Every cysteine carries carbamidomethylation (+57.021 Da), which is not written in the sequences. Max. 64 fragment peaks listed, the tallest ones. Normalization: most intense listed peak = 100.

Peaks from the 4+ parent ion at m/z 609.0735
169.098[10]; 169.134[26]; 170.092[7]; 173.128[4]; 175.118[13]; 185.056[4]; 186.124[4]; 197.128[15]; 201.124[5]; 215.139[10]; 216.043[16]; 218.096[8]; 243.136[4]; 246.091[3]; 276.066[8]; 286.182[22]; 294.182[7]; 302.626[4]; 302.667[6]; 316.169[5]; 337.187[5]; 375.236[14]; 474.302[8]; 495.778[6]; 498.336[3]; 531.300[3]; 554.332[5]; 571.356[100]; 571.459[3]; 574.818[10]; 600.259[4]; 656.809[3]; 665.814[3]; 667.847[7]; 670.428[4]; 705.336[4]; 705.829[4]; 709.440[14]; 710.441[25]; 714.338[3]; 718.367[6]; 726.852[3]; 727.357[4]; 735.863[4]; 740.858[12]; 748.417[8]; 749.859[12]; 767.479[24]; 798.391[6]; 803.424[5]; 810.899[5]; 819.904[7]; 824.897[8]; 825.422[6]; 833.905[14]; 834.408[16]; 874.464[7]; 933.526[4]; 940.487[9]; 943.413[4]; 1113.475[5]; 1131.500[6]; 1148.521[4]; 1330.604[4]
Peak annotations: 175.12 [y(1)] | 375.24 [y(3)] | 474.30 [y(4)] | 571.36 [y(5)] | 286.18 [y(5)^2+] | 670.43 [y(6)] | 767.48 [y(7)] | 243.14 [b(2)] | 943.41 [b(8)] | 1131.50 [b(10)] | 1330.60 [b(12)] | 665.81 [b(12)^2+] | 714.34 [b(13)^2+] | 749.86 [b(14)^2+] | 798.39 [b(15)^2+] | 833.91 [b(16)^2+] | 554.33 [y(5)-NH3] | 1113.48 [b(10)-H2O] | 656.81 [b(12)-H2O^2+] | 705.34 [b(13)-H2O^2+] | 705.83 [b(13)-NH3^2+] | 740.86 [b(14)-H2O^2+] | 824.90 [b(16)-H2O^2+] | 215.14 [a(2)] | 169.10 [internal AP] | 169.13 [internal PV-CO] | 173.13 [internal VT-CO] | 197.13 [internal PV] | 201.12 [internal VT] | 294.18 [internal PVP] | 337.19 [internal APAP] | 834.41 [b(16)^2+ M+1]
Rank 1: ELNEGREDSTKAPAPAPVPVTVR (very high, 99%)
Modifications: none | Calculated mass: 2432.2660 Da | Precursor mass error: -0.4 ppm | Bond coverage: 13 of 22 | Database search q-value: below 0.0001 | Precursor neutral mass: 2432.265 Da | Residues whose order the peaks leave open: E1-L2, N3-D8, S9-T10, K11-A12, T21-V22

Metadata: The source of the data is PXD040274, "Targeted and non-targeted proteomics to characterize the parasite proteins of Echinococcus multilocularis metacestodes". Source organism: Echinococcus multilocularis. The sample: material: metacestode vesicle tissue; method: nanoLC C18, Q Exactive, data-dependent label-free. Protease for the digest: trypsin. Fragmentation used: HCD.